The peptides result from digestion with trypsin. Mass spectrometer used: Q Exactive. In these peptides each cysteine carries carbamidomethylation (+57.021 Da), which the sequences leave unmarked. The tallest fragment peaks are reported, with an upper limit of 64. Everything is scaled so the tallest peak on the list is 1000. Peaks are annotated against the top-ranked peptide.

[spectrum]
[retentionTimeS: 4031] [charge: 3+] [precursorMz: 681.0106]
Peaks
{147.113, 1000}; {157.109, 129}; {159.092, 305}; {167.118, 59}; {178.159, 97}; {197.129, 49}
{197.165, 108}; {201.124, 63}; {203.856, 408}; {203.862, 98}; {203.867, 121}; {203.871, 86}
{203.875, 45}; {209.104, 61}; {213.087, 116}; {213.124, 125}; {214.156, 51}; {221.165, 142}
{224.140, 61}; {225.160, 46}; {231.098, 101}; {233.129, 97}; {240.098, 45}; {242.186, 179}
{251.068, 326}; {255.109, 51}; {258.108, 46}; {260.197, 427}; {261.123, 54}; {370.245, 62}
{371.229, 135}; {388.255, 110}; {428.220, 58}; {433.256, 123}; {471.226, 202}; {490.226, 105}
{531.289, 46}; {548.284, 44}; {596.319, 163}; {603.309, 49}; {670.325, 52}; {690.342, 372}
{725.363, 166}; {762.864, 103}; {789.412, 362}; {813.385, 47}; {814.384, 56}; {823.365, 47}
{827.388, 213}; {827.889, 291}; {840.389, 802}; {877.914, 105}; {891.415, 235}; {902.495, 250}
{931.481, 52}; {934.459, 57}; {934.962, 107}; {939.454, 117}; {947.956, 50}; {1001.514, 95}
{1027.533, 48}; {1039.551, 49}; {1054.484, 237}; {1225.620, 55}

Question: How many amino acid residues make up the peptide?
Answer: Number of residues: 15.

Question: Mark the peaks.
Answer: 147.113 (y1 +K), 260.197 (y2 +L), 388.255 (y3 +Q), 433.256 (b3 +RYI), 596.319 (b4 +Y), 725.363 (b5 +E), 840.389 (b6 +D), 939.454 (b7 +V), 1054.484 (b8 +D), 762.864 (b11++ +RQW), 827.388 (b12++ +E), 891.415 (b13++ +Q), 947.956 (b14++ +L), 242.186 (y2-H2O), 370.245 (y3-H2O), 371.229 (y3-NH3), 823.365 (b6-NH3), 240.098 (internal EQ-H2O), 258.108 (internal EQ), 159.092 (W immonium), 827.889 (b12++ isotope)

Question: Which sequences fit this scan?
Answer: RYIYEDVDRQWEQLK 99%